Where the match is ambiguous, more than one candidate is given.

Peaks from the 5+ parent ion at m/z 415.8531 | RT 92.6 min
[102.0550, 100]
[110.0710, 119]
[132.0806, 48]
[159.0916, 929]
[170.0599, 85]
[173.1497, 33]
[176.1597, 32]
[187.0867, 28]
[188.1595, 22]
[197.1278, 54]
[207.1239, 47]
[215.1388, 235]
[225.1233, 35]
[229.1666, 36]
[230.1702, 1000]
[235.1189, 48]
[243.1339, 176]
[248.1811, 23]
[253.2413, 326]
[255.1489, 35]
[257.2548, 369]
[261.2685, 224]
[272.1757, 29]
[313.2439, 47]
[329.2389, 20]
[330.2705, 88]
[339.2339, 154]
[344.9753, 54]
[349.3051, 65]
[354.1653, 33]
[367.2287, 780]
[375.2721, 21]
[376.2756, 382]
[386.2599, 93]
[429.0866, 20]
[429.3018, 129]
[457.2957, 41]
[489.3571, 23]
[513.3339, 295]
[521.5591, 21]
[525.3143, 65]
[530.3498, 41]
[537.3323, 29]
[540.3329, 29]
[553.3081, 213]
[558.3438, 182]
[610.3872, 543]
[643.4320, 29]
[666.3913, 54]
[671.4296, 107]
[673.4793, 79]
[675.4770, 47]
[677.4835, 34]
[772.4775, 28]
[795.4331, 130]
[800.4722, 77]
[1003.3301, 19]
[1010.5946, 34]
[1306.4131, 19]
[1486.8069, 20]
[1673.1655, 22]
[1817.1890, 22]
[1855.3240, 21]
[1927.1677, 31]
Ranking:
1. (tmt)-HWLELEAK(tmt)PHK(tmt)	99%
Chemical formula: C89[13C]12H158N21[15N]3O22
Monoisotopic mass: 2074.2296 Da
Precursor mass error: -0.2 ppm
Intensity explained: 70%
Bond coverage: 7 of 10
Protein match: phosphoenolpyruvate carboxykinase (GTP) (MGAL_10B018446, A0A8B6CG53)
Measured neutral mass: 2074.229 Da
Residues the ladder does not order: L5-K8
Fragment assignments: 102.0550 [imm(E)], 110.0710 [imm(H)], 159.0916 [imm(W)], 207.1239 [int. PH-CO], 215.1388 [int. LE-CO], 225.1233 [int. LE-H2O], 230.1702 [intact tag], 235.1189 [int. PH], 243.1339 [int. LE], 339.2339 [a1], 367.2287 [b1], 376.2756 [y1], 429.3018 [int. AK(tmt)], 513.3339 [y2], 525.3143 [a2], 540.3329 [int. EAK(tmt)-H2O], 553.3081 [b2], 558.3438 [int. EAK(tmt)], 610.3872 [y3], 666.3913 [b3], 671.4296 [int. LEAK(tmt)], 795.4331 [b4]

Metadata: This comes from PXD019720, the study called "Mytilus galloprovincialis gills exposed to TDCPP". Origin (species): Mytilus galloprovincialis. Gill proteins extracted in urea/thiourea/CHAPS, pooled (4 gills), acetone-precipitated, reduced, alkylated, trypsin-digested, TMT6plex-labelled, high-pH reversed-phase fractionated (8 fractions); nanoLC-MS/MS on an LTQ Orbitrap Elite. The sample: run type: fraction series; material: gills; mixed conditions: control, solvent control (acetone) and TDCPP 10 µg/L at 7 and 28 days; extract: high pH reversed-phase peptide fraction; fraction: fraction 7. Protease used: trypsin. Analysis was carried out on LTQ Orbitrap Elite.